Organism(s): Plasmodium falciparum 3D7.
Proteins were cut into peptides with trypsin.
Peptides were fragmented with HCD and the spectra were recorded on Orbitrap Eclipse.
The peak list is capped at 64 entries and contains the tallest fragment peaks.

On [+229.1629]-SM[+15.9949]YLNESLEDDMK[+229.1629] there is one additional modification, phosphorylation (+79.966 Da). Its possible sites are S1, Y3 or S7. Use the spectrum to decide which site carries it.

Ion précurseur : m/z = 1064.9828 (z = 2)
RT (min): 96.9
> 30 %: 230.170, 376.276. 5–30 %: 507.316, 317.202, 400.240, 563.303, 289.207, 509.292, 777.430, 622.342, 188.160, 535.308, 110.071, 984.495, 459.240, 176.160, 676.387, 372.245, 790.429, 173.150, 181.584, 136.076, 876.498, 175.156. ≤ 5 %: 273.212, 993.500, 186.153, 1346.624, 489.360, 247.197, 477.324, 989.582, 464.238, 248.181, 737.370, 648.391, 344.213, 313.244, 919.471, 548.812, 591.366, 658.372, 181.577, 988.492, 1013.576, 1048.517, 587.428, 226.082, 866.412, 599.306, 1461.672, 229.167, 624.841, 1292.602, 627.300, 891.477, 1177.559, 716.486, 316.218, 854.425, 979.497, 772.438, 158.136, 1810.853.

The site is S7, that is, [+229.1629]-SM[+15.9949]YLNES[+79.9663]LEDDMK[+229.1629]. b3 at 627.300 and b5 at 854.425 can be explained by S7 but not by Y3. Compatible with b1 at 317.202, b2 at 464.238 and b3 at 627.300: S7. Not compatible: S1.

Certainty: 99%
Ions assigned: 136.076 imm(Y), 230.170 tag ion, 289.207 a1, 317.202 b1, 376.276 y1, 400.240 b2-CH4SO, 464.238 b2, 507.316 y2, 563.303 b3-CH4SO, 599.306 a3, 622.342 y3, 627.300 b3, 676.387 b4-CH4SO, 737.370 y4, 790.429 b5-CH4SO, 854.425 b5, 866.412 y5, 919.471 b6-CH4SO, 979.497 y6, 1048.517 y7-H3PO4, 1177.559 y8-H3PO4